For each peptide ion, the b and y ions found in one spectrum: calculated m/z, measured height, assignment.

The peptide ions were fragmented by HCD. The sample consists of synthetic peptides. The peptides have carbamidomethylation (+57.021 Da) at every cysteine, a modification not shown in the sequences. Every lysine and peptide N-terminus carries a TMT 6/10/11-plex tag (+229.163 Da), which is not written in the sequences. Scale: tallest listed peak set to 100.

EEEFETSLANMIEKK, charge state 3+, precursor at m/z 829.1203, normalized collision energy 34
359.213 53 b(1)+
367.270 86 y(2)++
376.276 92 y(1)+
431.792 32 y(3)++
488.255 44 b(2)+
488.334 42 y(4)++
553.854 51 y(5)++
610.875 69 y(6)++
617.298 77 b(3)+
646.394 46 y(7)++
702.936 25 y(8)++
733.534 34 y(2)+
746.452 31 y(9)++
764.366 45 b(4)+
796.976 100 y(10)++
861.497 30 y(11)++
862.576 84 y(3)+
893.409 76 b(5)+
935.031 43 y(12)++
975.660 48 y(4)+
994.457 28 b(6)+
999.553 35 y(13)++
1055.543 36 b(14)++
1064.074 29 y(14)++
1081.489 43 b(7)+
1106.701 17 y(5)+
1194.573 19 b(8)+
1220.744 29 y(6)+
1265.610 16 b(9)+
1291.781 17 y(7)+
1379.653 11 b(10)+
1510.693 9 b(11)+

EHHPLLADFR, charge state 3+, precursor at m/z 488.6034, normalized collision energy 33
175.119 8 y(1)+
248.639 2 b(2)++
317.169 33 b(3)++
322.187 100 y(2)+
359.213 19 b(1)+
365.695 11 b(4)++
416.240 22 y(7)++
422.237 20 b(5)++
437.214 3 y(3)+
478.779 9 b(6)++
484.769 3 y(8)++
496.272 91 b(2)+
508.251 14 y(4)+
514.298 4 b(7)++
571.811 25 b(8)++
621.336 45 y(5)+
633.331 47 b(3)+
734.420 19 y(6)+
831.472 40 y(7)+

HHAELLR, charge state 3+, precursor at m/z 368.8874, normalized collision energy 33
175.119 43 y(1)+
184.118 7 b(1)++
252.648 38 b(2)++
288.166 11 b(3)++
288.203 9 y(2)+
352.688 11 b(4)++
367.229 100 b(1)+
369.716 18 y(6)++
401.287 24 y(3)+
409.230 3 b(5)++
504.288 13 b(2)+
530.330 37 y(4)+
601.367 53 y(5)+
738.426 7 y(6)+

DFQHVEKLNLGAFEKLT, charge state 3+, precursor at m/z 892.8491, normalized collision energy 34
345.197 100 b(1)+
379.195 7 b(4)++
492.266 42 b(2)+
493.251 7 b(6)++
590.407 35 y(3)+
620.324 80 b(3)+
671.880 78 b(7)++
719.450 20 y(4)+
728.422 43 b(8)++
757.383 68 b(4)+
785.443 89 b(9)++
841.985 36 b(10)++
846.527 23 y(11)++
856.451 35 b(5)+
866.518 32 y(5)+
870.496 33 b(11)++
906.014 27 b(12)++
911.048 23 y(12)++
937.556 16 y(6)+
960.582 18 y(13)++
979.549 11 b(13)++
985.494 27 b(6)+
994.577 55 y(7)+
1029.112 25 y(14)++
1044.070 19 b(14)++
1093.141 5 y(15)++
1107.661 21 y(8)+
1166.675 12 y(16)++
1221.704 26 y(9)+
1222.699 14 b(15)++
1334.788 10 y(10)+
1342.752 3 b(7)+